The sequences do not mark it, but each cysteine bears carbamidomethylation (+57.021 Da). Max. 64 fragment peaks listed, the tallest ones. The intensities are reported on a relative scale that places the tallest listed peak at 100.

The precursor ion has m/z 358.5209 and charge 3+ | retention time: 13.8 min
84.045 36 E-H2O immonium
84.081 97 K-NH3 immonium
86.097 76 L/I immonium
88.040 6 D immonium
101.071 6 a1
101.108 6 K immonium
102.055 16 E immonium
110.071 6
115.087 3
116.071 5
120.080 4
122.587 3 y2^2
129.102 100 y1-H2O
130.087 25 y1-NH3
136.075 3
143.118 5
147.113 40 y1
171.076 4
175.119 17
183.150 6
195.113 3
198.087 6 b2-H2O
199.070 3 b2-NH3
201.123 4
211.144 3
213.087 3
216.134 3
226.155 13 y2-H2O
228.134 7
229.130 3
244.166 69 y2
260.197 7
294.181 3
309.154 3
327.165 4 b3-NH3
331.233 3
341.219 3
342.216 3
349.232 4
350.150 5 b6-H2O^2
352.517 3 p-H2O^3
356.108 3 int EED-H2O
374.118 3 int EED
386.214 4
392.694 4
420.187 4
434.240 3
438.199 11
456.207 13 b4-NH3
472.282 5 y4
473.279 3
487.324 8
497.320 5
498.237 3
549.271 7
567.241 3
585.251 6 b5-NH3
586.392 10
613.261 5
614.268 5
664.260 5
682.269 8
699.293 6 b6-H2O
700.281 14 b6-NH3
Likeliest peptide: QSKEEDIPK - 90%
Precursor mass error: +0.8 ppm
Matched intensity: 75%
Bond coverage: 3 of 8
Source protein: Thioredoxin-related transmembrane protein 1,Thioredoxin-related transmembrane protein 4 (MEDL_69172, A0A8S3VL69)
Precursor neutral mass: 1072.541 Da
Order not shown by the fragments: Q1-E5, D6-I7

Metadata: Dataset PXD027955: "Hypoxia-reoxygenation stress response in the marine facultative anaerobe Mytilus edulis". Taxonomy: Mytilus edulis. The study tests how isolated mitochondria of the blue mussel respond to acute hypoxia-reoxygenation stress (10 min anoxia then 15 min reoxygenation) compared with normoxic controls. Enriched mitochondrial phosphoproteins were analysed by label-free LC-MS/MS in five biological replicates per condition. Conditions of this sample: material: digestive gland mitochondria; extract: phosphoprotein enrichment; treatment: hypoxia-reoxygenation (10 min anoxia, 15 min reoxygenation). Protease for the digest: trypsin. Data acquired on Q Exactive.